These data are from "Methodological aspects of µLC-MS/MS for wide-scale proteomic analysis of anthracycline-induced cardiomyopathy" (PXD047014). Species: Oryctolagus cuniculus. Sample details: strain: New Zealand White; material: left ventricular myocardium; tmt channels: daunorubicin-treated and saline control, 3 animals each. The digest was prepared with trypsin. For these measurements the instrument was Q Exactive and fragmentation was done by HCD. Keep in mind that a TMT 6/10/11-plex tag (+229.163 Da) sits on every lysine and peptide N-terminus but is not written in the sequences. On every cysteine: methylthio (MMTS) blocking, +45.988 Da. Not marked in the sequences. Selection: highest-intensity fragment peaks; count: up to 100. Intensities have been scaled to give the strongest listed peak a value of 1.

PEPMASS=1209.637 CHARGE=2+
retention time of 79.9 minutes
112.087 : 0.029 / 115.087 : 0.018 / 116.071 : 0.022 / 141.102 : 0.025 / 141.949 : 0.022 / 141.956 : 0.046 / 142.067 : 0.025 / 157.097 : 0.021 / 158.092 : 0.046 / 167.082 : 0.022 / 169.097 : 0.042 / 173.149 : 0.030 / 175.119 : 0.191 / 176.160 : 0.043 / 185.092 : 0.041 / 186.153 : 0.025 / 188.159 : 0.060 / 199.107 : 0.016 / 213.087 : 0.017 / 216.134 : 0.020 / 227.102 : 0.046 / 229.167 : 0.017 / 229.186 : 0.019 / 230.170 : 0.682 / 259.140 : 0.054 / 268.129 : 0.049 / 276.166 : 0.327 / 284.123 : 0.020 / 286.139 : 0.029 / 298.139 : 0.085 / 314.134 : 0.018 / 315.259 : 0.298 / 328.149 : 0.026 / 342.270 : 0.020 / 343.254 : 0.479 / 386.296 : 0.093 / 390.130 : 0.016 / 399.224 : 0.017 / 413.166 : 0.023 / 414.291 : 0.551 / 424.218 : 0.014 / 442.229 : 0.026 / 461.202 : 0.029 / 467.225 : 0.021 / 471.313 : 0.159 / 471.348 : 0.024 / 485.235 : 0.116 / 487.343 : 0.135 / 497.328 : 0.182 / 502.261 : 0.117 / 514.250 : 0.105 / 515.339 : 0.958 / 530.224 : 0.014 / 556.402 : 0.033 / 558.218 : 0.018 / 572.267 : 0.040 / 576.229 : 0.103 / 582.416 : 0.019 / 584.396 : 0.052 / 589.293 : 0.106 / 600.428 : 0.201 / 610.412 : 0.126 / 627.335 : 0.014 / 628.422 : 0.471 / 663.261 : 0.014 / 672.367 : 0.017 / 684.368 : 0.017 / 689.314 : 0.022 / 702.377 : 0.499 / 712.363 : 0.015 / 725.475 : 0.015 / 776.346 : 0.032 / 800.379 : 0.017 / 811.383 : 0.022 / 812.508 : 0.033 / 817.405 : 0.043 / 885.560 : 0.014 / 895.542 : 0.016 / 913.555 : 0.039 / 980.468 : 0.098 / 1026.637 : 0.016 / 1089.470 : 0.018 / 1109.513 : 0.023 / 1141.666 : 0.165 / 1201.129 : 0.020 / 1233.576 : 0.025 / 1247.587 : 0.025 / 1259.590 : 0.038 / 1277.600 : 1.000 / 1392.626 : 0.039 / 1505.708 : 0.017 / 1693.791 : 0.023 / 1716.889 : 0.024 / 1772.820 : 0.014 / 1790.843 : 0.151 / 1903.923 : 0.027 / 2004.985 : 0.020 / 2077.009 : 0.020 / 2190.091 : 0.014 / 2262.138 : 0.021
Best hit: LATLPSTLDPAEYDISPETR, probability 99%
Modifications: only the fixed ones
Chemical formula: C104[13C]4H173N24[15N]O37
Monoisotopic mass: 2417.2529 Da
Matched intensity: 89%
From protein: NADH dehydrogenase [ubiquinone] 1 beta subcomplex subunit 4 (NDUFB4, U3KMY5)
Order taken from the database: P10-A11, P17-E18
Peak annotations:
imm(R-NH3)	112.087
int(PA-CO)	141.102
int(PS-CO)	157.097
y1-NH3	158.092
int(PS-H2O)	167.082
int(PA)	169.097
y1	175.119
int(PS)	185.092
int(PE-CO)	199.107
int(DP)	213.087
int(PE)	227.102
whole tag	230.170
y2-NH3	259.140
int(PST-H2O)	268.129
y2	276.166
int(DPA)	284.123
int(PST)	286.139
int(PAE)	298.139
int(SPE)	314.134
a1	315.259
int(PET)	328.149
b1	343.254
a2	386.296
int(TLPS)	399.224
int(DPAE)	413.166
b2	414.291
int(PAEY)	461.202
y4-NH3	485.235
a3	487.343
b3-H2O	497.328
y4	502.261
int(PSTLD)	514.250
b3	515.339
y5-NH3	572.267
int(PAEYD)	576.229
y5	589.293
a4	600.428
b4-H2O	610.412
b4	628.422
y6-H2O	684.368
int(PAEYDI)	689.314
y6	702.377
b5	725.475
y7-NH3	800.379
b6	812.508
y7	817.405
a7	885.560
b7-H2O	895.542
b7	913.555
y8	980.468
b8	1026.637
y9	1109.513
b9	1141.666
precursor-NH3 2+	1201.129
y11-H2O	1259.590
y11	1277.600
y12	1392.626
y13	1505.708
y15	1693.791
b14	1716.889
y16-H2O	1772.820
y16	1790.843
y17	1903.923
y18	2004.985